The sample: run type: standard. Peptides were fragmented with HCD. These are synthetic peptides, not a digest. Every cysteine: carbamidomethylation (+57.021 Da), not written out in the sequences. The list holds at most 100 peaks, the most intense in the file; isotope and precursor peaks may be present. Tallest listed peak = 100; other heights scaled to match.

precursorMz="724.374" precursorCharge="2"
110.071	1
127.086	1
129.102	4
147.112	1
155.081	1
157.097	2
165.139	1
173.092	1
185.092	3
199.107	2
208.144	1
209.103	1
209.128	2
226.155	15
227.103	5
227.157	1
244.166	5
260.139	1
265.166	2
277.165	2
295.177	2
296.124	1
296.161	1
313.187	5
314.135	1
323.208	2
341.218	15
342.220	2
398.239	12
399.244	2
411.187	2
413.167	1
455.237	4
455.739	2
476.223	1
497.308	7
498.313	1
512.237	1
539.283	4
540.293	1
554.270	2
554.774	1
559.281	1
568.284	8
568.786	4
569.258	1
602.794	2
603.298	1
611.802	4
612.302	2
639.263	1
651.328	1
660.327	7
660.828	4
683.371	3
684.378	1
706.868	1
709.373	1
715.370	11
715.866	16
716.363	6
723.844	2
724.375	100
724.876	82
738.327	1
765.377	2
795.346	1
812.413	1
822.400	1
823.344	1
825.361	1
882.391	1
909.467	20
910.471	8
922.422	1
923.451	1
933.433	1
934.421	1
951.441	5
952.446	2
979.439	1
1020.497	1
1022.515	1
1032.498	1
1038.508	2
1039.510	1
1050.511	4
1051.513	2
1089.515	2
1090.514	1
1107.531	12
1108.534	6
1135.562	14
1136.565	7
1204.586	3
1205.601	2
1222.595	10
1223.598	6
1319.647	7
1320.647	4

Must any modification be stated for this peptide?
Nope.

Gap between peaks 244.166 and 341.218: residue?
A residue mass of 97.053, that of proline (P), matches the observed gap of 97.052.

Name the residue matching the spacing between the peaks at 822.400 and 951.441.
Measured gap 129.041 versus residue mass 129.043: a match to glutamate (E).

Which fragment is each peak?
[(127.086, "internal GP-CO"), (129.102, "y1-H2O"), (147.112, "y1"), (155.081, "internal GP"), (157.097, "internal VG"), (185.092, "internal PS"), (199.107, "internal PE-CO"), (208.144, "b2-H2O"), (209.128, "b2-NH3"), (226.155, "b2"), (227.103, "internal PE"), (227.157, "b2 M+1"), (244.166, "y2"), (295.177, "b3-H2O"), (296.124, "internal SPE-H2O"), (296.161, "b3-NH3"), (313.187, "b3"), (314.135, "internal SPE"), (323.208, "y3-H2O"), (341.218, "y3"), (342.220, "y3 M+1"), (398.239, "y4"), (399.244, "y4 M+1"), (411.187, "internal PSPE"), (413.167, "internal EPEG"), (455.237, "y9²⁺"), (455.739, "y9²⁺ M+1"), (476.223, "b9²⁺"), (497.308, "y5"), (498.313, "y5 M+1"), (512.237, "internal PEGEV"), (539.283, "b5"), (554.270, "b11²⁺"), (554.774, "b11²⁺ M+1"), (559.281, "y11-H2O²⁺"), (568.284, "y11²⁺"), (568.786, "y11²⁺ M+1"), (569.258, "internal PEGEVG"), (602.794, "b12²⁺"), (603.298, "b12²⁺ M+1"), (611.802, "y12²⁺"), (612.302, "y12²⁺ M+1"), (639.263, "internal PEPEGE"), (651.328, "b13²⁺"), (660.327, "y13²⁺"), (660.828, "y13²⁺ M+1"), (683.371, "y7"), (684.378, "y7 M+1"), (715.370, "prec-H2O²⁺"), (715.866, "prec-NH3²⁺"), (716.363, "prec-NH3²⁺ M+1"), (724.375, "prec²⁺"), (724.876, "prec²⁺ M+1"), (765.377, "b7"), (812.413, "y8"), (822.400, "b8"), (909.467, "y9"), (910.471, "y9 M+1"), (923.451, "a9"), (933.433, "b9-H2O"), (934.421, "b9-NH3"), (951.441, "b9"), (952.446, "b9 M+1"), (1020.497, "y10-H2O"), (1022.515, "a10"), (1032.498, "b10-H2O"), (1038.508, "y10"), (1039.510, "y10 M+1"), (1050.511, "b10"), (1051.513, "b10 M+1"), (1089.515, "b11-H2O"), (1090.514, "b11-H2O M+1"), (1107.531, "b11"), (1108.534, "b11 M+1"), (1135.562, "y11"), (1136.565, "y11 M+1"), (1204.586, "b12"), (1222.595, "y12"), (1223.598, "y12 M+1"), (1319.647, "y13"), (1320.647, "y13 M+1")]

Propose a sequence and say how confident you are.
KPSPEPEGEVGPPK
P(correct): 0.99

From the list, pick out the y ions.
y1, y2, y3, y4, y5, y7, y8, y9, y10, y11, y12 and y13.

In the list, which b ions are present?
b2, b3, b5, b7, b8, b9, b10, b11, b12 and b13.

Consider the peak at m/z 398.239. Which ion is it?
m/z 398.239, ion y4, the last 4 residues (GPPK), charge 1+.